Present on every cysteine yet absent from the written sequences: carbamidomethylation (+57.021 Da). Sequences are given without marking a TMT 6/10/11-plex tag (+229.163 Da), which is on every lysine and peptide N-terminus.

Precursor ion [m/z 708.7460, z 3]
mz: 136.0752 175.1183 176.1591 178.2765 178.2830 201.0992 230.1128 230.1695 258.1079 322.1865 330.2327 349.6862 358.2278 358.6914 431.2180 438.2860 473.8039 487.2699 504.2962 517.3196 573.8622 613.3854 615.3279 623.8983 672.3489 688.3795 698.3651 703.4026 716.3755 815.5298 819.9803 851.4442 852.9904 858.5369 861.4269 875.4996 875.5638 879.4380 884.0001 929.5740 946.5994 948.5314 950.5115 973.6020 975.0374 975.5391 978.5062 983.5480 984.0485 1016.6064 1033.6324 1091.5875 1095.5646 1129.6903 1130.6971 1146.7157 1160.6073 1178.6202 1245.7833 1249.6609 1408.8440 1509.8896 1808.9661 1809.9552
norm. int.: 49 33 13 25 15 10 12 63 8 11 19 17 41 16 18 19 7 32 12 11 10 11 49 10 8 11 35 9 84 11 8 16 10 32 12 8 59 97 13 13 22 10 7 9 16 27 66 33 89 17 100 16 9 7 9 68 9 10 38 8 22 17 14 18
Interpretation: QEQTYVISAPKVFR (prob. 0.99)
Elemental formula: C92[13C]8H160N22[15N]2O26; Monoisotopic mass: 2123.2145 Da; Error: +0.8 ppm; Peptide ends: one end was not made by the enzyme
Ion assignments: y_7 (1033.6324), b_5 (879.4380), b_4 (716.3755), y_8 (1146.7157), b_6 (978.5062), intact tag (230.1695), y_5 (875.5638), Y immonium (136.0752), b_3 (615.3279), b_1 (358.2278), y_9 (1245.7833), b_4-18 (698.3651), y_1 (175.1183), y_5-17 (858.5369), b_2 (487.2699), y_10 (1408.8440), y_6 (946.5994), y_5^2+ (438.2860), a_1 (330.2327), y_7-17 (1016.6064), y_11 (1509.8896), b_7 (1091.5875), a_5 (851.4442), y_6-17 (929.5740), y_13^2+ (884.0001), b_5-18 (861.4269), int. QT (230.1128), y_7^2+ (517.3196), a_4 (688.3795), y_2 (322.1865), int. SAPK (613.3854), y_8^2+ (573.8622), b_8 (1178.6202), y_8-17 M+1 (1130.6971), b_8-18 (1160.6073), int. EQ (258.1079), b_9 (1249.6609), y_6^2+ (473.8039), y_8-17 (1129.6903), a_6 (950.5115)

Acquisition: Species in the dataset: Canis lupus familiaris and Angiostrongylus vasorum. Recorded for this sample: material: plasma (citrate); health: healthy; tmt channels: Angiostrongylus vasorum ESP-treated and PBS control, 5 dogs each; extract: post-polymer N-terminal peptides (TAILS). Digest: trypsin. Precursors were fragmented using HCD; instrument: Orbitrap Fusion Lumos.